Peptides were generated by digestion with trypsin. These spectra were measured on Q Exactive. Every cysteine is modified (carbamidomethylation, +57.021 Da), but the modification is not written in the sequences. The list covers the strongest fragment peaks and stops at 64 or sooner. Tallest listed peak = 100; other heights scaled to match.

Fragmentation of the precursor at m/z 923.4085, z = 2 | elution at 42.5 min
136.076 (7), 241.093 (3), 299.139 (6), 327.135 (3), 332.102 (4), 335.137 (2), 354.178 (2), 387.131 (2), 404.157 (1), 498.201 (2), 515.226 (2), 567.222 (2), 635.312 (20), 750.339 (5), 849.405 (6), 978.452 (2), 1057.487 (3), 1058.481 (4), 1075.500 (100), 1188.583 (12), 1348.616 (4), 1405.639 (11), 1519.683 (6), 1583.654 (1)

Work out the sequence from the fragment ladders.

Precursor m/z 923.4085, charge 2+, neutral mass 1844.802 Da.

y series read C-terminus first; origin at water plus a proton (19.018):
y? 635.312: +616.294 = an unresolved gap
y? 750.339: +115.027 = D
y? 849.405: +99.066 = V
y? 978.452: +129.047 = E
y? 1075.500: +97.048 = P
y? 1188.583: +113.083 = L/I
y? 1348.616: +160.033 = C(+57.02)
y? 1405.639: +57.023 = G
y? 1519.683: +114.044 = N
From: last y ion; to: whole peptide (MH+); difference: 326.13 = possibly Y + Y

b ladder, starting at 1.007 for a proton, read from the N-terminus:
b2 327.135: +326.128 = possibly Y + Y
b4 498.201: +171.066 = a gap consistent with G + N

Partial sequence: <326.128>NGCLPEVD<616.294>. L stands for leucine or isoleucine, which have the same mass.

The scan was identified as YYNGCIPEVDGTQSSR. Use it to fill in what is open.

326.128 = YY (calculated 326.127)
616.294 = GTQSSR (calculated 616.293)
The peptide's calculated mass is 1844.800 Da.

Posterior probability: 99%
Identified fragments: 136.076 [imm(Y)]; 299.139 [a2]; 327.135 [b2]; 332.102 [internal NGC]; 335.137 [internal YNG]; 498.201 [b4]; 635.312 [y6]; 750.339 [y7]; 849.405 [y8]; 978.452 [y9]; 1057.487 [y10-H2O]; 1058.481 [y10-NH3]; 1075.500 [y10]; 1188.583 [y11]; 1348.616 [y12]; 1405.639 [y13]; 1519.683 [y14]